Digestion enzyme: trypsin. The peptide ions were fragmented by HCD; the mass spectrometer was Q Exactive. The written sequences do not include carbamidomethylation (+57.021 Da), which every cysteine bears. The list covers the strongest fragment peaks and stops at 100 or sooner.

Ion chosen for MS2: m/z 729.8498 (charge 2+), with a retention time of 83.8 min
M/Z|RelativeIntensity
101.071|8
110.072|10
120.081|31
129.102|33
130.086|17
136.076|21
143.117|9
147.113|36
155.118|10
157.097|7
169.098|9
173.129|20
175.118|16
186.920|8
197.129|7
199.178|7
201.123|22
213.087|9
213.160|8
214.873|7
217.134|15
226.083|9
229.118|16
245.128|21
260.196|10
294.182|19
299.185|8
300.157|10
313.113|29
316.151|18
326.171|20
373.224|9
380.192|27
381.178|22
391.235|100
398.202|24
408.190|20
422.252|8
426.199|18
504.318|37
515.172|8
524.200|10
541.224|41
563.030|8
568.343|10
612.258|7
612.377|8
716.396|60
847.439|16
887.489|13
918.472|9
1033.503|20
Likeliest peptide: [Gln->pyro-Glu]-QNSIDAMPDLPFK - confident
Formula: C65H99N15O21S
Calculated mass: 1457.6861 Da
Share of listed intensity explained: 74%
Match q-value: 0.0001
Residues whose order the peaks leave open: Q1-N2, P8-D9
Peak identities: imm Q (101.071) | imm F (120.081) | y1-H2O (129.102) | y1-NH3 (130.086) | y1 (147.113) | int. SI-CO (173.129) | int. SI (201.123) | int. PD (213.087) | int. PF-CO (217.134) | b2 (226.083) | int. ID (229.118) | int. PF (245.128) | y2 (294.182) | int. IDA (300.157) | b3 (313.113) | int. SID (316.151) | int. PDL (326.171) | y3-H2O (373.224) | y3 (391.235) | a4 (398.202) | b4-H2O (408.190) | b4 (426.199) | y4 (504.318) | b5-NH3 (524.200) | b5 (541.224) | b6 (612.258) | y6 (716.396) | y7 (847.439) | y8 (918.472) | y9 (1033.503)